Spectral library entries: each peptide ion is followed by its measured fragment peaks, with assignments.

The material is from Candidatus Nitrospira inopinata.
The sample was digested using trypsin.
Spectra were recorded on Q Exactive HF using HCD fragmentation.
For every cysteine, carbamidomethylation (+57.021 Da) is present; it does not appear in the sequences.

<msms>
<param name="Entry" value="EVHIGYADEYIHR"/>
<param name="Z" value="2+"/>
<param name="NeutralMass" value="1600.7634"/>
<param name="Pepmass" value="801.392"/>
<mz>1123.519 366.178 636.811 175.119 1236.604 348.167 687.334 717.369 223.156 178.054 251.151 903.434 779.457 1066.496 758.409 344.691 770.943 213.124 530.306 129.103 792.446 127.087 784.387 588.327 210.026 792.372 136.076 237.135 479.263 201.124 116.071 1272.650 312.179 322.189 832.397 320.173 433.257 461.251 1106.494 960.462 505.764 792.960 722.905 536.287 472.294 720.354 831.422 688.653 124.832 1361.770 425.264 753.349 138.066 303.410 688.986 451.266 158.093 638.842 1426.785 1373.658 836.425 1135.529 650.326 762.428</mz>
<intensity>999 798 495 440 368 366 264 202 173 166 160 157 144 130 124 102 100 89 85 84 80 80 79 76 74 69 69 68 68 67 65 62 61 60 57 53 53 52 50 49 49 44 43 43 43 39 38 36 36 36 35 34 34 33 33 33 32 32 31 31 31 30 30 30</intensity>
<assignment>"y9" "b3" "" "y1" "y10" "b3-H2O" "y11++" "y5" "internal HI-CO" "" "internal HI" "y7" "" "y8" "" "" "" "" "" "" "" "" "" "y4" "" "" "Y immonium" "internal VH" "b4" "a2" "" "" "y2" "" "y6" "" "" "b4-H2O" "y9-NH3" "" "" "" "" "b5" "" "" "" "" "" "" "y3" "" "" "" "" "a4" "y1-NH3" "" "" "y11" "" "" "" ""</assignment>
</msms>
P(correct): 0.99

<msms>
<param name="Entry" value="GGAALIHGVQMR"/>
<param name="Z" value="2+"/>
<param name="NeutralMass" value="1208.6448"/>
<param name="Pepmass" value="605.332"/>
<mz>727.368 590.309 840.452 257.125 364.188 370.209 186.088 342.214 175.119 229.130 953.536 110.072 325.188 145.097 86.097 173.092 420.730 377.197 221.129 136.076 141.066 560.026 212.104 1036.463 710.341 620.353 477.272 778.379 512.791 299.172 434.219 120.081 191.082 455.298 907.419 438.272 254.150 533.288 288.204 919.448 158.093 129.103 483.295 101.072 1024.579 127.087 289.134 251.151 116.071 548.282 677.324 84.082 185.129 219.150 163.087 592.358 102.055 764.862 507.269 306.160 823.427 195.088 745.386 773.868</mz>
<intensity>999 569 494 472 442 400 303 291 270 182 181 175 169 143 129 122 104 94 92 79 77 67 66 66 65 64 62 61 61 58 56 55 53 52 51 50 49 47 46 46 45 43 40 40 38 38 37 35 34 34 33 32 32 31 30 29 29 29 29 27 27 26 25 25</intensity>
<assignment>"y6" "y5" "y7" "b4" "y6++" "b5" "b3" "a5" "y1" "a4" "y8" "H immonium" "" "" "L/I immonium" "" "y7++" "" "" "" "" "" "" "" "y6-NH3" "b7" "y8++" "" "y9++" "" "y3" "" "" "a6" "" "" "" "y4" "" "" "a3" "" "b6" "Q immonium" "y9" "" "y2-NH3" "internal IH" "" "" "" "" "internal AL" "" "" "a7" "" "" "" "y2" "y7-NH3" "internal HG" "" ""</assignment>
</msms>
P(correct): 0.99

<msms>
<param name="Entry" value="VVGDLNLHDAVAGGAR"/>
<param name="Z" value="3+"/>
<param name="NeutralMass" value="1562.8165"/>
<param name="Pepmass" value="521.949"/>
<mz>171.150 853.429 716.370 116.071 683.348 601.343 427.218 175.119 670.368 199.145 110.072 927.470 799.410 431.237 597.324 832.432 228.135 966.514 178.054 187.145 530.306 120.081 127.087 185.165 732.881 136.076 227.103 246.157 674.836 400.183 555.341 210.026 286.139 540.783 360.200 899.476 215.140 1080.553 458.237 213.160 802.407 483.761 816.431 513.267 685.364 311.062 129.103 544.285 836.395 253.094 586.293 272.124 233.165 765.352 253.167 650.326 160.043 251.151 575.278 245.077 622.332 863.416 654.837 674.341</mz>
<intensity>999 526 484 483 413 294 256 220 214 192 185 181 174 158 147 142 138 133 123 122 111 108 108 104 104 103 102 101 99 94 93 91 90 89 89 88 83 75 74 73 68 67 66 66 60 60 58 58 57 53 53 50 49 49 47 47 47 45 45 45 44 42 42 42</intensity>
<assignment>"a2" "y9" "y8" "" "y14++" "y7" "y9++" "y1" "" "b2" "H immonium" "" "" "y5" "y12++" "" "internal LN" "y10" "" "" "y6" "" "" "" "y15++" "" "" "y2" "y14-NH3++" "internal GDLN" "" "" "internal GDL" "y11++" "y4" "" "" "y11" "" "" "" "y10++" "" "" "" "" "" "" "y9-NH3" "internal HD" "" "internal VGD" "" "" "" "" "" "internal LH" "" "" "b13-H2O++" "" "y13++" "y14-H2O++"</assignment>
</msms>
P(correct): 0.99

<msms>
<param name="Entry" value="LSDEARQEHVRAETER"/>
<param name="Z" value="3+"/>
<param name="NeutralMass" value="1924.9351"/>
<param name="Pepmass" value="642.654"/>
<mz>636.980 537.606 175.119 636.649 876.420 499.263 898.419 494.591 854.904 929.433 862.423 885.425 214.786 159.113 627.980 605.291 633.819 732.872 797.389 405.211 627.813 631.308 622.643 867.914 136.076 533.750 630.973 761.375 570.272 889.911 848.402 160.658 575.949 531.932 854.409 519.753 604.959 173.129 744.365 661.335 901.434 843.434 563.785 160.741 633.322 697.352 531.601 160.666 811.894 718.849 535.302 201.124 303.410 889.415 847.900 788.381 621.975 621.318 612.311 187.108 160.706 652.821 381.200 158.093</mz>
<intensity>999 907 724 557 532 499 459 433 369 281 270 249 234 219 214 187 182 181 175 160 151 147 135 126 122 115 112 109 108 103 102 101 100 100 98 97 97 94 94 94 93 88 87 86 84 83 82 79 76 74 71 70 70 68 62 60 60 59 58 56 56 56 55 55</intensity>
<assignment>"parent-NH3+++" "y13+++" "y1" "parent-H2O+++" "b15++" "y8++" "y15-NH3++" "" "y14-NH3++" "b8" "" "" "" "" "" "y5" "" "y12-NH3++" "y13-NH3++" "y3" "y10++" "" "" "b15-NH3++" "" "b9++" "" "" "" "" "" "" "y14+++" "" "y14-H2O++" "" "y15+++" "a2" "y6-NH3" "b11++" "a8" "y7-NH3" "y9++" "" "" "y11-NH3++" "" "" "b14++" "" "" "b2" "" "" "" "" "" "" "" "" "" "b11-NH3++" "y6++" "y1-NH3"</assignment>
</msms>
P(correct): 0.99

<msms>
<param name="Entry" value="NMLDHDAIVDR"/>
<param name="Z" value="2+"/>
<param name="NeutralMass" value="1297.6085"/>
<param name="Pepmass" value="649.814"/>
<mz>175.119 940.450 218.096 170.093 825.423 246.091 573.337 688.364 413.215 1053.535 527.271 641.300 110.072 359.175 470.729 597.783 592.792 389.215 253.094 627.864 633.298 632.292 607.321 502.300 104.054 532.264 518.266 229.065 127.087 290.146 129.103 640.861 210.026 302.968 726.289 797.327 158.093 606.315 178.054 273.120 153.066 461.723 910.409 199.181 552.243 342.149 453.210 112.088 368.121 571.343 615.700 214.119 225.098 640.809 217.137 372.187 570.338 611.259 727.395 481.204 439.160 272.172 630.036 116.071</mz>
<intensity>999 831 805 736 713 698 599 584 546 496 333 310 288 245 241 233 228 176 156 154 150 150 144 136 135 117 112 111 96 93 93 88 87 87 87 84 77 75 74 73 72 71 71 68 67 66 64 63 61 60 58 58 56 55 52 51 49 48 48 48 48 47 47 46</intensity>
<assignment>"y1" "y8" "a2" "" "y7" "b2" "y5" "y6" "y7++" "y9" "y9++" "parent-NH3++" "H immonium" "b3" "y8++" "" "y10++" "y3" "internal DH" "" "" "" "" "y4" "M immonium" "" "y9-H2O++" "b2-NH3" "" "y2" "" "" "" "" "b6" "b7" "y1-NH3" "" "" "y2-NH3" "" "y8-H2O++" "b8" "" "" "b3-NH3" "" "R-NH3 immonium" "internal DHD" "" "" "" "internal DH-CO" "parent-H2O++" "" "y3-NH3" "" "b5" "" "internal LDHD" "internal DHDA" "" "" ""</assignment>
</msms>
P(correct): 0.99